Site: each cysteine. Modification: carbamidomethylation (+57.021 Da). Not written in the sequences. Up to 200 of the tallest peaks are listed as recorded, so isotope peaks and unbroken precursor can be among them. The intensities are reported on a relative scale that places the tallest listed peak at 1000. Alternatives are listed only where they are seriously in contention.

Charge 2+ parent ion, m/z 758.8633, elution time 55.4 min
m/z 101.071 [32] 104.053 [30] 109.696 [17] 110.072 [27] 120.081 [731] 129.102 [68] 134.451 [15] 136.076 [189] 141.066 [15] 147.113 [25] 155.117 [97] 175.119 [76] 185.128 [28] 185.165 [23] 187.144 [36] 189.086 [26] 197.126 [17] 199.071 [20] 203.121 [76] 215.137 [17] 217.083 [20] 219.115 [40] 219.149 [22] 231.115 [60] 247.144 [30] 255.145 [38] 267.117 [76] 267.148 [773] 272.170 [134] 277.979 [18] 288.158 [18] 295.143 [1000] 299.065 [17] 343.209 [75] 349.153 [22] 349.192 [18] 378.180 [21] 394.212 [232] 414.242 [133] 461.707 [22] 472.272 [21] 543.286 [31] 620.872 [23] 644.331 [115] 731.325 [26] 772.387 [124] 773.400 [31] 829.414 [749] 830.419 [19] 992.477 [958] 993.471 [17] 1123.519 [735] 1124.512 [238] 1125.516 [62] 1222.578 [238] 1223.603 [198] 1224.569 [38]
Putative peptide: FFVMYGQTEAAPR (99%)
Mods: none | Formula: C70H101N17O19S | Matched intensity: 83% | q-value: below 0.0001 | Protein: AMP-dependent synthetase/ligase domain-containing protein (HMPREF9195_01457, A0AA87NRE3) | Observed mass: 1515.712 Da | Order not shown by the fragments: none
Identified fragments: imm Q = 101.07, imm M = 104.05, imm F = 120.08, imm Y = 136.08, y1 = 175.12, internal VM-CO = 203.12, internal FV-CO = 219.15, internal VM = 231.12, internal FV = 247.14, y2-NH3 = 255.15, a2 = 267.15, y2 = 272.17, b2 = 295.14, y3 = 343.21, y7-NH3²⁺ = 378.18, b3 = 394.21, y4 = 414.24, y5 = 543.29, y6 = 644.33, y7 = 772.39, y8 = 829.41, y8 13C = 830.42, y9 = 992.48, y10 = 1123.52, y11 = 1222.58

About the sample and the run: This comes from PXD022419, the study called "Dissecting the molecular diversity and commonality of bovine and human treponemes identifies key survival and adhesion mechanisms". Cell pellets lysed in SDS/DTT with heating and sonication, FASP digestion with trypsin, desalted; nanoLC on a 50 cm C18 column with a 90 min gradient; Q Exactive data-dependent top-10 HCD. Recorded for this sample: material: cell pellet. Proteins were subjected to digestion with trypsin. The measurements were made on Q Exactive.